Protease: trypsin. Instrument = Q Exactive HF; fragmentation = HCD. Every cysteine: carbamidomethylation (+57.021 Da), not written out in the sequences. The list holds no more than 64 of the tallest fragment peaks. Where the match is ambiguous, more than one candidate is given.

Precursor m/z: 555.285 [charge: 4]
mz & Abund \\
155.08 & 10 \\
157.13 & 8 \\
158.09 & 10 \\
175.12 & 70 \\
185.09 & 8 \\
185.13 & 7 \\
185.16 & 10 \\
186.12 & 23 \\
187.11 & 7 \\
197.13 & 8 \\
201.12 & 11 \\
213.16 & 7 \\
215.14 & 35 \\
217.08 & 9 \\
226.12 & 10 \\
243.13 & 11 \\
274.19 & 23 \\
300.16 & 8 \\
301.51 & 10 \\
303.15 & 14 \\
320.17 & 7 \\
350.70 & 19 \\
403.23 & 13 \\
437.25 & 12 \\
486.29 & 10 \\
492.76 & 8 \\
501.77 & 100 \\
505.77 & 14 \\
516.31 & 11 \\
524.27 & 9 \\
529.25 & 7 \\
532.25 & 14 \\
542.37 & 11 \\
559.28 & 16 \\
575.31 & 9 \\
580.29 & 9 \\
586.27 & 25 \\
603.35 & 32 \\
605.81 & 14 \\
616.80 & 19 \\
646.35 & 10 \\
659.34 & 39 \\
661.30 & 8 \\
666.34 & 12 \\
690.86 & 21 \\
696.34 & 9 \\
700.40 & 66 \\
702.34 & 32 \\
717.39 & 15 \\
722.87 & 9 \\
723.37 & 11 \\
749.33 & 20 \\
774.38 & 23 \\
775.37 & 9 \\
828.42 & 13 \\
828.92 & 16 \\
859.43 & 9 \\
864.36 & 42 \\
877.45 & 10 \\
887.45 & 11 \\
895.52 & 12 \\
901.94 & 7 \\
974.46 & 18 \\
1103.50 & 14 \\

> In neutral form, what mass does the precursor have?
Taking the proton mass 1.00728 off the m/z and then multiplying by 4 gives 2217.111 Da.

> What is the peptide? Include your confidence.
LEYRPDLVDDERAAATLDR 0.99

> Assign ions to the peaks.
501.77 (y9^2), 175.12 (y1), 659.34 (y17^3), 215.14 (a2), 702.34 (y18^3), 774.38 (b6), 616.80 (y11^2), 828.92 (y15^2), 559.28 (y10^2), 717.39 (y7), 532.25 (internal-YRPD), 403.23 (y3), 666.34 (y12^2), 437.25 (y8^2), 243.13 (b2), 887.45 (b7), 723.37 (y13^2 M+1), 646.35 (y6), 158.09 (y1-NH3), 185.16 (internal-LV-CO), 575.31 (y5), 722.87 (y13^2), 492.76 (y9-H2O^2), 213.16 (internal-LV), 320.17 (internal-YR)

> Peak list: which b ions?
b2, b6 and b7.

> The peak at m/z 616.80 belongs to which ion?
m/z 616.80 is y11^2: the last 11 residues (DDERAAATLDR), charge 2+.